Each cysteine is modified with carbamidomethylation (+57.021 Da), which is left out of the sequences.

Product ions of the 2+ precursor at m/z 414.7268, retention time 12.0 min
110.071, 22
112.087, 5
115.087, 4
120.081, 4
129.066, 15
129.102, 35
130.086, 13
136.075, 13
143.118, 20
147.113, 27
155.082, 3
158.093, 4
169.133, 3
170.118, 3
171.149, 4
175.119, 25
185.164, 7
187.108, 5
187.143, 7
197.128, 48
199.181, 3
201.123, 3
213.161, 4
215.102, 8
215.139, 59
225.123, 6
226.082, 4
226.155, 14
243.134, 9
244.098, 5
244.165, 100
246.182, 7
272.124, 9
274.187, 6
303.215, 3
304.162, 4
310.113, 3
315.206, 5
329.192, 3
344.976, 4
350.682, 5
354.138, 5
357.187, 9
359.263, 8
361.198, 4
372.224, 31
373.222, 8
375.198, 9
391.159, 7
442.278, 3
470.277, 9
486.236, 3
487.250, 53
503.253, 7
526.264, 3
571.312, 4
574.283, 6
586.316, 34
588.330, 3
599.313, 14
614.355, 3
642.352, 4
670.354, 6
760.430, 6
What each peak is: [(129.066, "int(GA)"), (129.102, "y1-H2O"), (130.086, "y1-NH3"), (147.113, "y1"), (185.164, "int(IV-CO)"), (187.108, "int(VD-CO)"), (213.161, "int(IV)"), (215.102, "int(VD)"), (215.139, "a2"), (225.123, "b2-H2O"), (226.155, "y2-H2O"), (243.134, "b2"), (244.165, "y2"), (272.124, "int(VDG)"), (315.206, "y3"), (372.224, "y4"), (487.250, "y5"), (586.316, "y6")]
Rank 1: EIVDGAPK
Conf.: high
Alternative assignments: none found
Modified residues: none | Formula: C36H61N9O13 | Mass error: +0.2 ppm | Share of listed intensity explained: 57% | Neutral mass: 827.439 Da | Order not shown by the fragments: E1-I2
Probable co-eluting peptide: RAELEAAQAER (3+, m/z 415.22): y1 175.119, y2 304.162, b3 357.187, y3 375.198, y4 503.253, b5 599.313, b6 670.354

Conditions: Experimental condition: organism: human gut metagenome; material: feces (ex vivo cultured gut microbiota). Protein digestion was performed with trypsin. The mass spectrometer used was Orbitrap Exploris 480, with HCD as the fragmentation method.